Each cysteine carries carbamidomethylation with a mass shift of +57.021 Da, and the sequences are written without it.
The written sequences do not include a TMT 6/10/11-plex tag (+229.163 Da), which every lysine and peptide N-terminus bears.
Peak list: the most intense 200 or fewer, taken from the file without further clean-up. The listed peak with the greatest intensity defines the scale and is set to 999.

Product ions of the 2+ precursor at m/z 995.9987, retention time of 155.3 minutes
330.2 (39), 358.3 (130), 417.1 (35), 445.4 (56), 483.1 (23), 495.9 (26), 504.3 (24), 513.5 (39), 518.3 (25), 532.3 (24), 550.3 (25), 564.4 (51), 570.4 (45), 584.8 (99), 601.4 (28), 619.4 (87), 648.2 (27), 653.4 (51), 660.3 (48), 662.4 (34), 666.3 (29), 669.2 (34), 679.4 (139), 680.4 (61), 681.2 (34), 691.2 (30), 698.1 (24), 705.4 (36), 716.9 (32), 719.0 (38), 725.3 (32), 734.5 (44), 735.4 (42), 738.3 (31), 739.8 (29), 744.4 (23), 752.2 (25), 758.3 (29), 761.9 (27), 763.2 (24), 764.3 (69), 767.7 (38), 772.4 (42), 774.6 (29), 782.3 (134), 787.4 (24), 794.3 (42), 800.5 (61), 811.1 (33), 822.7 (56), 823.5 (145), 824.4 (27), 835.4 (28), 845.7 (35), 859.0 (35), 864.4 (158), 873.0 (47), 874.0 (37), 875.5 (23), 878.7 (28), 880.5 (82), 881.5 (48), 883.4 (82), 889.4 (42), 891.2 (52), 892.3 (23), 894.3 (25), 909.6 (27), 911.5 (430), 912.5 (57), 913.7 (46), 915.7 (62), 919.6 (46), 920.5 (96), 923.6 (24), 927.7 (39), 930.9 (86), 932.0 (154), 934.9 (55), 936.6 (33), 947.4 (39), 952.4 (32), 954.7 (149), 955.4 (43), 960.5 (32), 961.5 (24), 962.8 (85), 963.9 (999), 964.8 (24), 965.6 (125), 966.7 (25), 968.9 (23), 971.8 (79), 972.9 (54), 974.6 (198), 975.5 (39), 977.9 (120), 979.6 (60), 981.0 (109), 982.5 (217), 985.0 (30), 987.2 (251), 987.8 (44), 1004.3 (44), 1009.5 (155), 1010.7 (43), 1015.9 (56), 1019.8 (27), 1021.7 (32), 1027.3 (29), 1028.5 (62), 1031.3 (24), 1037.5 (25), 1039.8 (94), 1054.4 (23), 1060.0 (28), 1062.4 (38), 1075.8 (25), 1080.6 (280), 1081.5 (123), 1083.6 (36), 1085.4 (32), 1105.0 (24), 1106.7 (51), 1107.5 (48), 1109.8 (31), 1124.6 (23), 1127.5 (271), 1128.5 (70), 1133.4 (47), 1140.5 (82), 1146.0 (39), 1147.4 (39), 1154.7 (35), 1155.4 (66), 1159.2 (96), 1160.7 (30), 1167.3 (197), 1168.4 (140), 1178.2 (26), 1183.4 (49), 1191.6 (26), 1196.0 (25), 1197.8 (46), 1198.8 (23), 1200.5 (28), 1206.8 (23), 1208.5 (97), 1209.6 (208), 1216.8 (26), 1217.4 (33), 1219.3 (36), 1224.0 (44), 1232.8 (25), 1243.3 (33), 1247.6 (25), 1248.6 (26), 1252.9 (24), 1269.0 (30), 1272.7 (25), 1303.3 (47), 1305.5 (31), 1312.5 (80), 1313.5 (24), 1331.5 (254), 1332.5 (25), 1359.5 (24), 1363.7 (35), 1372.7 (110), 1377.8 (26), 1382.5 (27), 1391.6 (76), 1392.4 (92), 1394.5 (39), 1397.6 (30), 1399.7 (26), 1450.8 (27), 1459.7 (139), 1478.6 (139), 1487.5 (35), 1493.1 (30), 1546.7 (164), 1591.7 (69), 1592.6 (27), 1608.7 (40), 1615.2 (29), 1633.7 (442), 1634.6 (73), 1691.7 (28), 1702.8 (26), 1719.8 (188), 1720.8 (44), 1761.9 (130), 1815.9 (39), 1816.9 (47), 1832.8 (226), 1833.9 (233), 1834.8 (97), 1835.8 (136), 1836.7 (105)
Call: QSSSYEAWYFLQPR 0.99
Elemental formula: C90[13C]4H132N21[15N]O26
Calculated monoisotopic mass: 1989.9788 Da
Precursor mass error: +2.0 ppm
Explained intensity: 32%
Bond coverage: 13 of 13
Source protein: Ras GTPase-activating protein 3 (RASA3, Q14644)
Position in protein: 255-268
Organism: Homo sapiens
Measured neutral mass: 1989.983 Da
Order not fixed by the main ion series: none
Fragment ions:
1633.7 y13
911.5 b6
1080.6 y8
1331.5 b9
987.2 precursor-H2O(2+)
982.5 b7
1209.6 y9
1719.8 b12
1546.7 y12
1009.5 y7
823.5 y6
1478.6 b10
1459.7 y11
782.3 b5
358.3 b1
1081.5 y8+i
1372.7 y10
619.4 b4
1140.5 a8
883.4 a6
1634.6 y13+i
764.3 b5-H2O
1591.7 b11
912.5 b6+i
660.3 y5
1816.9 b13
1720.8 b12+i
1010.7 y7+i
330.2 a1
601.4 b4-H2O
1592.6 b11+i
824.4 y6+i
1191.6 y9-H2O
1702.8 b12-NH3
1332.5 b9+i
532.3 b3
504.3 a3

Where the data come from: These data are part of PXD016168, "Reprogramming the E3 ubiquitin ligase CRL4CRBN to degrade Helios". In terms of species, the sample is from Homo sapiens. Experimental condition: run type: fraction series; strain: Jurkat; material: cells; health: T-cell acute lymphoblastic leukemia cell line; time: 4 hours; tmt channels: vehicle (DMSO) x3, ALV1 1 µM, ALV2 1 µM; fraction: 2. The proteins underwent trypsin digestion. Instrument: Orbitrap Fusion Lumos; fragmentation: CID. MS2 resolution: low (0.5 m/z tolerance).